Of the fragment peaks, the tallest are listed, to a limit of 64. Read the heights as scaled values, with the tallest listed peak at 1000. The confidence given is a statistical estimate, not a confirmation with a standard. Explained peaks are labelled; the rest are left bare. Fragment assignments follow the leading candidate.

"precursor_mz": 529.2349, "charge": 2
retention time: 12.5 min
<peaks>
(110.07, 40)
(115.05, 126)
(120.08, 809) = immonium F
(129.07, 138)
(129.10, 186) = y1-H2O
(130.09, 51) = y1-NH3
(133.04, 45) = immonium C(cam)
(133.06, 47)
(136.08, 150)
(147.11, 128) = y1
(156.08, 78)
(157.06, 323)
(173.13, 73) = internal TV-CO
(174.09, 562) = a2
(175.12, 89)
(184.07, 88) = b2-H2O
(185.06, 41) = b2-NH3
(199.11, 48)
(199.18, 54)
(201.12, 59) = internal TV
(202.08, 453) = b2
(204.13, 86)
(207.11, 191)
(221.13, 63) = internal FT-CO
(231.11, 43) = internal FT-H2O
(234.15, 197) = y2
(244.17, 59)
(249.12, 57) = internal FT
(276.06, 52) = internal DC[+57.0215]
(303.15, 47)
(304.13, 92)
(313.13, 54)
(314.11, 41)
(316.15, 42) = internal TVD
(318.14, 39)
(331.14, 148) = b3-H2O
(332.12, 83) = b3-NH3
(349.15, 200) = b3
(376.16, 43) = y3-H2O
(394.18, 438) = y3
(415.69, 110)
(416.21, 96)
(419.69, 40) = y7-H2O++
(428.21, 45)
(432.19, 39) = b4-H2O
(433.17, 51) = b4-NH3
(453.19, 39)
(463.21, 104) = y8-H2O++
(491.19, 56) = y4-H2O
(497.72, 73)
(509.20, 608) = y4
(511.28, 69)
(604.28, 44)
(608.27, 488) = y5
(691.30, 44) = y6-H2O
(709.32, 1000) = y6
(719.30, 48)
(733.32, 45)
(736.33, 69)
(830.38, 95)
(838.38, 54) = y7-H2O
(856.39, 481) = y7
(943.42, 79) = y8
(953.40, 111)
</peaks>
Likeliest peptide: NSFTVDC[+57.0215]SK
Reliability: 99%
Mods: carbamidomethylation on C7
Chemical formula: C43H68N12O17S
Bonds covered: 8 of 8
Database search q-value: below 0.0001
Source protein: Filamin-C (FLNC, Q14315)
Taxon: Homo sapiens
Measured neutral mass: 1056.455 Da
Residues the ladder does not order: none

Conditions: Species: Homo sapiens. Sample details: strain: U2OS; material: cells. Enzymatic digestion was performed using trypsin. Run on Q Exactive.